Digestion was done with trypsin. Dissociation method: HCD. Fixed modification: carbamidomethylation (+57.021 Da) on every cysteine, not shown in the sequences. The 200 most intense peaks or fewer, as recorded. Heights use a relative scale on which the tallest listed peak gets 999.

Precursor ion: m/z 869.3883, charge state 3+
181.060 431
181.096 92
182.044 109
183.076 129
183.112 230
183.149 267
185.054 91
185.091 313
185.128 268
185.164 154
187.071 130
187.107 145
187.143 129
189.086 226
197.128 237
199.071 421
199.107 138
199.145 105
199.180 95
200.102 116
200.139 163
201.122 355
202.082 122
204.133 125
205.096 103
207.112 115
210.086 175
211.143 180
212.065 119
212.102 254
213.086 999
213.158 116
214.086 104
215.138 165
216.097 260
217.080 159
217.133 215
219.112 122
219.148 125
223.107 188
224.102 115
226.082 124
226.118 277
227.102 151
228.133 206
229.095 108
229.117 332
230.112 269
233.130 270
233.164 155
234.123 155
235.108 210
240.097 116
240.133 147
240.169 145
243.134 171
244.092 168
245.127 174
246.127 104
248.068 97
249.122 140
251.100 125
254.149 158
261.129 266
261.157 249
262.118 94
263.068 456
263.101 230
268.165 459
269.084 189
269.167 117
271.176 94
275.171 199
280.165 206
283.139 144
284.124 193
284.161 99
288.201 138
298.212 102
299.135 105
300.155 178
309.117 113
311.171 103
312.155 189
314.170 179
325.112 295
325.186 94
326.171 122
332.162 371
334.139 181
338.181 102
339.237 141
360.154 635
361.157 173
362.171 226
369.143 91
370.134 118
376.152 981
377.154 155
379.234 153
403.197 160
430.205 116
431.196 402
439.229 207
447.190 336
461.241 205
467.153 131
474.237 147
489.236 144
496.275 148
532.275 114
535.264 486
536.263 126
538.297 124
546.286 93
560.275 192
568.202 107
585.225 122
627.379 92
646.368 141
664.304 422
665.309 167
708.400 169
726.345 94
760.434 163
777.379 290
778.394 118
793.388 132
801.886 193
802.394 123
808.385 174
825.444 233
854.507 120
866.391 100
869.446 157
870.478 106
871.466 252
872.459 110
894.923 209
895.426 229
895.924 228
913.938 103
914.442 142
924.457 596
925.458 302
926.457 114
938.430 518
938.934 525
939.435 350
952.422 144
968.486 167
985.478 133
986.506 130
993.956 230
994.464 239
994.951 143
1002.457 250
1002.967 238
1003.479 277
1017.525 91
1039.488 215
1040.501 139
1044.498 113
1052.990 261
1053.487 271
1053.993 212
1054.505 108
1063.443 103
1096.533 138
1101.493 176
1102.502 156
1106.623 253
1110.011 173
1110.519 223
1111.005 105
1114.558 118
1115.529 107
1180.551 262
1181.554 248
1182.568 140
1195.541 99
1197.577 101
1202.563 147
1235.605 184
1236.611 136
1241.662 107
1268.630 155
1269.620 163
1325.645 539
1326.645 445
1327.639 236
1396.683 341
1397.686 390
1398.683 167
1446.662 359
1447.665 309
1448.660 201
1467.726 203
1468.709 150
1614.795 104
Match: ESGNNTQSGERPFYDFLESCLR (confident)
Chemical formula: C110H164N32O40S
Theoretical neutral mass: 2605.1503 Da
Intensity explained: 25%
Bond coverage: 16 of 21
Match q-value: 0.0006
Stretches of unproven order: E1-S2, G3-N4, P12-F13, S19-C20, L21-R22
Assigned peaks:
mz,ion
189.086,a2
199.071,b2-H2O
217.080,b2
271.176,y2-NH3
288.201,y2
370.134,b4-H2O
430.205,SGER internal
535.264,y4
536.263,y4 isotope
585.225,b6-H2O
664.304,y5
665.309,y5 isotope
777.379,y6
793.388,y12-NH3^2+
801.886,y12^2+
802.394,y12^2+ isotope
866.391,y13^2+
894.923,y14^2+
895.426,y14^2+ isotope
895.924,y14^2+ 2nd isotope
924.457,y7
925.458,y7 isotope
926.457,y7 2nd isotope
938.430,y15^2+
938.934,y15^2+ isotope
939.435,y15^2+ 2nd isotope
993.956,y16-NH3^2+
994.464,y16-NH3^2+ isotope
1002.457,y16^2+
1002.967,y16^2+ isotope
1039.488,y8
1052.990,y17^2+
1053.487,y17^2+ isotope
1053.993,y17^2+ 2nd isotope
1101.493,y18-NH3^2+
1110.011,y18^2+
1110.519,y18^2+ isotope
1195.541,y20^2+
1202.563,y9
1446.662,y11
1447.665,y11 isotope
1448.660,y11 2nd isotope